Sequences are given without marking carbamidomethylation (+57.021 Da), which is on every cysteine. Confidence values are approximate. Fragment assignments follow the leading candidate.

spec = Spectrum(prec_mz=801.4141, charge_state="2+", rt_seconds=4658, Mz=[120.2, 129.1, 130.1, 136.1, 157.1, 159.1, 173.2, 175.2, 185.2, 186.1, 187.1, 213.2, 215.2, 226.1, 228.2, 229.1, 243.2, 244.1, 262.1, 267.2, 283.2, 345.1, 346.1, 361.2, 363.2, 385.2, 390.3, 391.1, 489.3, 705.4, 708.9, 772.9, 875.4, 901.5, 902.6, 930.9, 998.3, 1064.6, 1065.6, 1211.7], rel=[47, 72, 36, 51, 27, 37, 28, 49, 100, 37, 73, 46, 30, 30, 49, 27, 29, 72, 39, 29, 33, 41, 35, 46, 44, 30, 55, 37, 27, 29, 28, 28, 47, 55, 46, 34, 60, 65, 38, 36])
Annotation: 262.1 -> y2 +DK; 390.3 -> y3 +K; 489.3 -> y4 +V; 901.5 -> y8; 1064.6 -> y9 +Y; 1211.7 -> y10 +F; 708.9 -> y12^2 +GF; 772.9 -> y13^2 +E; 187.1 -> b2 +GE; 244.1 -> b3 +G; 129.1 -> y1-18; 226.1 -> b3-18; 159.1 -> a2; 363.2 -> a4; 120.2 -> immonium F; 136.1 -> immonium Y; 1065.6 -> y9 13C
Leading candidate: GEGFFYGIELVKDK
Conf.: 0.99
Matched intensity: 46%
Backbone bonds with an ion: 9 of 13
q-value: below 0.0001
Observed mass: 1600.814 Da

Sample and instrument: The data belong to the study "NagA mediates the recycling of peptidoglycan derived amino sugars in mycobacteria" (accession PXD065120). Source organism: Mycolicibacterium smegmatis. Protease for the digest: trypsin. Instrument = Orbitrap Fusion. Fragment tolerance: 0.5 m/z.